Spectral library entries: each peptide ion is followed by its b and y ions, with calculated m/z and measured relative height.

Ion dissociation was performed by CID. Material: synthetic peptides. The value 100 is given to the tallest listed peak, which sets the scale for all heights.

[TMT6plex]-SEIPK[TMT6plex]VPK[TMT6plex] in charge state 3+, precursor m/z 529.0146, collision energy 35
x=188.642 y=1 (y1 2+)
x=317.202 y=7 (b1)
x=376.276 y=8 (y1)
x=446.245 y=36 (b2)
x=465.331 y=3 (y4 2+)
x=473.328 y=73 (y2)
x=507.323 y=52 (b5 2+)
x=513.857 y=100 (y5 2+)
x=556.858 y=95 (b6 2+)
x=559.329 y=32 (b3)
x=570.399 y=51 (y6 2+)
x=572.397 y=9 (y3)
x=605.384 y=1 (b7 2+)
x=634.921 y=15 (y7 2+)
x=929.655 y=1 (y4)
x=1013.640 y=1 (b5)
x=1026.708 y=5 (y5)
x=1112.708 y=4 (b6)

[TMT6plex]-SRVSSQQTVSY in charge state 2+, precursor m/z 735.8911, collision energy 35
x=269.113 y=6 (y2)
x=373.722 y=2 (b5 2+)
x=437.751 y=3 (b6 2+)
x=473.303 y=3 (b2)
x=501.780 y=19 (b7 2+)
x=552.304 y=83 (b8 2+)
x=572.372 y=3 (b3)
x=577.794 y=1 (y10 2+)
x=601.838 y=100 (b9 2+)
x=645.354 y=82 (b10 2+)
x=659.404 y=3 (b4)
x=746.436 y=1 (b5)
x=874.494 y=9 (b6)
x=1002.553 y=14 (b7)
x=1103.601 y=11 (b8)
x=1154.580 y=1 (y10)
x=1202.669 y=11 (b9)
x=1289.701 y=1 (b10)

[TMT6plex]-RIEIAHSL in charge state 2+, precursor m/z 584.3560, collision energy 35
x=219.134 y=2 (y2)
x=356.193 y=11 (y3)
x=371.245 y=2 (b4 2+)
x=386.271 y=5 (b1)
x=406.763 y=14 (b5 2+)
x=427.230 y=5 (y4)
x=475.293 y=96 (b6 2+)
x=499.355 y=3 (b2)
x=518.809 y=100 (b7 2+)
x=540.314 y=9 (y5)
x=628.398 y=17 (b3)
x=669.357 y=1 (y6)
x=741.482 y=13 (b4)
x=782.441 y=3 (y7)
x=812.519 y=38 (b5)
x=949.578 y=7 (b6)

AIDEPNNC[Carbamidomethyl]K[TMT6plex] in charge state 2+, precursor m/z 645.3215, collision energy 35
x=300.155 y=7 (b3)
x=376.276 y=20 (y1)
x=382.700 y=3 (y4 2+)
x=429.198 y=14 (b4)
x=431.226 y=100 (y5 2+)
x=495.747 y=13 (y6 2+)
x=526.251 y=3 (b5)
x=536.306 y=16 (y2)
x=553.261 y=18 (y7 2+)
x=609.803 y=7 (y8 2+)
x=650.349 y=3 (y3)
x=754.337 y=2 (b7)
x=764.392 y=5 (y4)
x=861.445 y=67 (y5)
x=914.367 y=4 (b8)
x=990.488 y=4 (y6)
x=1105.515 y=5 (y7)

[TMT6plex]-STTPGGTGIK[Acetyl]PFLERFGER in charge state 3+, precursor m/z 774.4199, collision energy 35
x=317.202 y=10 (b1)
x=332.680 y=32 (y5 2+)
x=361.183 y=2 (y3)
x=397.201 y=4 (y6 2+)
x=418.250 y=10 (b2)
x=453.743 y=1 (y7 2+)
x=508.251 y=10 (y4)
x=519.298 y=24 (b3)
x=575.804 y=11 (y9 2+)
x=586.330 y=4 (b10 2+)
x=634.856 y=3 (b11 2+)
x=660.857 y=16 (y10 2+)
x=664.353 y=8 (y5)
x=673.372 y=6 (b5)
x=717.399 y=5 (y11 2+)
x=730.393 y=16 (b6)
x=745.909 y=32 (y12 2+)
x=764.932 y=6 (b13 2+)
x=793.395 y=1 (y6)
x=796.433 y=11 (y13 2+)
x=824.944 y=7 (y14 2+)
x=831.441 y=13 (b7)
x=853.455 y=5 (y15 2+)
x=888.462 y=27 (b8)
x=901.981 y=76 (y16 2+)
x=906.479 y=8 (y7)
x=907.504 y=4 (b15 2+)
x=952.505 y=25 (y17 2+)
x=981.038 y=13 (b16 2+)
x=1001.547 y=19 (b9)
x=1003.029 y=28 (y18 2+)
x=1053.548 y=7 (y8)
x=1074.070 y=100 (b18 2+)
x=1150.600 y=19 (y9)
x=1171.652 y=24 (b10)
x=1320.706 y=2 (y10)
x=1415.773 y=2 (b12)
x=1657.900 y=5 (b14)

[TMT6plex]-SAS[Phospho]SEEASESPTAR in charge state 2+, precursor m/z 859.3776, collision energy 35
x=246.156 y=1 (y2)
x=317.202 y=4 (b1)
x=347.204 y=3 (y3)
x=388.239 y=7 (b2)
x=409.704 y=3 (y8 2+)
x=444.257 y=26 (y4)
x=474.225 y=6 (y9 2+)
x=531.289 y=37 (y5)
x=538.746 y=1 (y10 2+)
x=555.238 y=8 (b3)
x=582.262 y=8 (y11 2+)
x=642.270 y=10 (b4)
x=660.331 y=16 (y6)
x=665.762 y=9 (y12 2+)
x=701.280 y=14 (y13 2+)
x=747.363 y=22 (y7)
x=771.312 y=32 (b5)
x=818.400 y=100 (y8)
x=900.355 y=14 (b6)
x=947.443 y=16 (y9)
x=971.392 y=5 (b7)
x=1058.424 y=7 (b8)
x=1076.485 y=4 (y10)
x=1163.517 y=40 (y11)
x=1187.467 y=10 (b9)
x=1274.499 y=6 (b10)
x=1330.516 y=4 (y12)
x=1401.553 y=1 (y13)
x=1472.599 y=1 (b12)
x=1543.636 y=10 (b13)

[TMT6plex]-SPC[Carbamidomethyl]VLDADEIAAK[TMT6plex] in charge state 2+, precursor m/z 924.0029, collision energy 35
x=317.202 y=21 (b1)
x=376.276 y=27 (y1)
x=447.313 y=27 (y2)
x=473.774 y=2 (y7 2+)
x=518.350 y=35 (y3)
x=574.286 y=10 (b3)
x=631.434 y=24 (y4)
x=673.354 y=19 (b4)
x=760.477 y=62 (y5)
x=765.905 y=18 (y12 2+)
x=786.438 y=19 (b5)
x=875.504 y=16 (y6)
x=901.465 y=100 (b6)
x=946.541 y=82 (y7)
x=972.502 y=8 (b7)
x=1061.568 y=30 (y8)
x=1087.529 y=45 (b8)
x=1174.652 y=25 (y9)
x=1216.572 y=17 (b9)
x=1273.720 y=8 (y10)
x=1329.656 y=12 (b10)
x=1400.693 y=12 (b11)
x=1433.751 y=2 (y11)
x=1471.730 y=9 (b12)
x=1530.803 y=34 (y12)

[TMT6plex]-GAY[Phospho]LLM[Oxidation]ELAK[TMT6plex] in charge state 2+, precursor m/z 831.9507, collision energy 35
x=287.192 y=7 (b1)
x=358.229 y=7 (b2)
x=376.276 y=100 (y1)
x=447.313 y=30 (y2)
x=475.283 y=10 (y6 2+)
x=531.825 y=5 (y7 2+)
x=560.397 y=43 (y3)
x=601.258 y=20 (b3)
x=653.340 y=18 (y8 2+)
x=688.859 y=27 (y9 2+)
x=689.440 y=40 (y4)
x=714.343 y=55 (b4)
x=949.559 y=11 (y6)
x=974.462 y=21 (b6)
x=1062.643 y=14 (y7)
x=1103.505 y=18 (b7)
x=1216.589 y=25 (b8)
x=1287.626 y=40 (b9)
x=1305.673 y=10 (y8)
x=1376.710 y=4 (y9)

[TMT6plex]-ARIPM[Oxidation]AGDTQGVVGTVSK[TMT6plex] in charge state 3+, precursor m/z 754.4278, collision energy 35
x=376.276 y=14 (y1)
x=463.308 y=57 (y2)
x=529.287 y=71 (b8 2+)
x=562.376 y=25 (y3)
x=570.393 y=4 (b3)
x=579.811 y=4 (b9 2+)
x=602.859 y=4 (y10 2+)
x=643.840 y=21 (b10 2+)
x=663.424 y=25 (y4)
x=672.351 y=32 (b11 2+)
x=688.883 y=4 (y12 2+)
x=720.445 y=93 (y5)
x=721.885 y=100 (b12 2+)
x=724.401 y=4 (y13 2+)
x=771.419 y=46 (b13 2+)
x=799.930 y=25 (b14 2+)
x=814.481 y=4 (b5)
x=819.514 y=50 (y6)
x=846.445 y=7 (y15 2+)
x=850.454 y=21 (b15 2+)
x=885.518 y=4 (b6)
x=899.988 y=39 (b16 2+)
x=918.582 y=4 (y7)
x=943.504 y=11 (b17 2+)
x=975.604 y=11 (y8)
x=1057.566 y=4 (b8)
x=1204.710 y=29 (y10)
x=1442.762 y=4 (b12)

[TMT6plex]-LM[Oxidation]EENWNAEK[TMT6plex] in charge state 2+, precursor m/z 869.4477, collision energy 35
x=343.254 y=49 (b1)
x=376.276 y=100 (y1)
x=490.290 y=10 (b2)
x=505.318 y=34 (y2)
x=576.355 y=49 (y3)
x=619.332 y=27 (b3)
x=690.398 y=71 (y4)
x=748.375 y=41 (b4)
x=862.418 y=5 (b5)
x=876.478 y=27 (y5)
x=990.521 y=76 (y6)
x=1048.497 y=34 (b6)
x=1119.563 y=80 (y7)
x=1162.540 y=24 (b7)
x=1233.577 y=29 (b8)
x=1248.606 y=32 (y8)
x=1362.620 y=63 (b9)
x=1395.641 y=34 (y9)

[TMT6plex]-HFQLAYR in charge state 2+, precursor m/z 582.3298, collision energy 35
x=175.119 y=14 (y1)
x=325.685 y=2 (y5 2+)
x=338.182 y=9 (y2)
x=367.229 y=39 (b1)
x=378.224 y=56 (b4 2+)
x=399.219 y=2 (y6 2+)
x=409.219 y=10 (y3)
x=413.742 y=22 (b5 2+)
x=495.274 y=6 (b6 2+)
x=514.298 y=24 (b2)
x=522.303 y=15 (y4)
x=642.356 y=37 (b3)
x=650.362 y=25 (y5)
x=755.440 y=35 (b4)
x=797.430 y=100 (y6)
x=826.477 y=74 (b5)
x=989.541 y=39 (b6)

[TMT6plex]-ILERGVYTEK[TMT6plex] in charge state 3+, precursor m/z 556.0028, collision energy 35
x=188.642 y=6 (y1 2+)
x=303.687 y=3 (y3 2+)
x=343.254 y=25 (b1)
x=371.245 y=58 (b4 2+)
x=376.276 y=81 (y1)
x=385.218 y=8 (y4 2+)
x=399.755 y=14 (b5 2+)
x=449.290 y=14 (b6 2+)
x=456.338 y=19 (b2)
x=505.318 y=56 (y2)
x=530.821 y=22 (b7 2+)
x=541.314 y=100 (y7 2+)
x=581.345 y=11 (b8 2+)
x=585.381 y=47 (b3)
x=605.835 y=6 (y8 2+)
x=606.366 y=81 (y3)
x=645.866 y=53 (b9 2+)
x=662.377 y=83 (y9 2+)
x=769.429 y=58 (y4)
x=868.498 y=6 (y5)
x=897.572 y=3 (b6)
x=925.519 y=33 (y6)

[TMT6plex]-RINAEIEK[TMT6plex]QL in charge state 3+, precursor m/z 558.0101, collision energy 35
x=260.160 y=2 (y2)
x=307.203 y=9 (b3 2+)
x=342.721 y=9 (b4 2+)
x=386.271 y=9 (b1)
x=407.243 y=100 (b5 2+)
x=430.276 y=7 (y5 2+)
x=463.785 y=35 (b6 2+)
x=494.797 y=7 (y6 2+)
x=499.355 y=22 (b2)
x=528.306 y=67 (b7 2+)
x=530.316 y=26 (y7 2+)
x=587.337 y=4 (y8 2+)
x=613.398 y=9 (b3)
x=617.418 y=50 (y3)
x=684.435 y=11 (b4)
x=706.935 y=50 (b8 2+)
x=746.461 y=46 (y4)
x=770.964 y=13 (b9 2+)
x=813.478 y=17 (b5)
x=859.545 y=26 (y5)
x=926.562 y=9 (b6)
x=988.588 y=7 (y6)
x=1055.605 y=7 (b7)
x=1059.625 y=2 (y7)

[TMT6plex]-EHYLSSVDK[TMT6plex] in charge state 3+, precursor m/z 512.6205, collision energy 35
x=246.155 y=1 (y2 2+)
x=248.639 y=11 (b2 2+)
x=295.689 y=1 (y3 2+)
x=330.171 y=48 (b3 2+)
x=339.205 y=2 (y4 2+)
x=359.213 y=2 (b1)
x=376.276 y=26 (y1)
x=382.721 y=2 (y5 2+)
x=386.713 y=49 (b4 2+)
x=430.229 y=66 (b5 2+)
x=439.263 y=8 (y6 2+)
x=473.745 y=23 (b6 2+)
x=491.303 y=100 (y2)
x=496.272 y=34 (b2)
x=520.795 y=1 (y7 2+)
x=523.279 y=7 (b7 2+)
x=580.793 y=14 (b8 2+)
x=589.324 y=2 (y8 2+)
x=590.371 y=37 (y3)
x=659.335 y=28 (b3)
x=677.403 y=33 (y4)
x=764.435 y=35 (y5)
x=772.419 y=11 (b4)
x=859.451 y=4 (b5)
x=877.519 y=3 (y6)
x=946.483 y=1 (b6)